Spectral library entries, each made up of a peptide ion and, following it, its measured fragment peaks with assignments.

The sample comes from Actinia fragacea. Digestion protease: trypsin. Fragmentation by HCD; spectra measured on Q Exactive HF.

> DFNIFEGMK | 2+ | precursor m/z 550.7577
873.505;13,838.404;25 <y7>
821.379;9 <y7-NH3>,724.359;16 <y6>
611.281;30 <y5>,464.215;11 <y4>
381.211;11,335.174;19 <y3>
325.185;10,303.779;11
279.169;9,263.138;21
263.102;22 <b2>,235.107;94 <a2>
228.134;10 <internal NI>,227.174;11
213.086;10,210.576;28
201.123;18,200.138;18 <internal NI-CO>
199.179;9,197.127;12
183.148;14,183.112;9
175.118;10,173.128;28
171.112;13,169.132;12
159.091;18,147.112;22 <y1>
147.076;16,143.117;11
136.075;72,130.086;12 <y1-NH3>
130.065;13,130.049;9
129.102;53 <y1-H2O>,120.081;100 <imm F>
110.071;9,104.053;15 <imm M>
Confidence: 0.99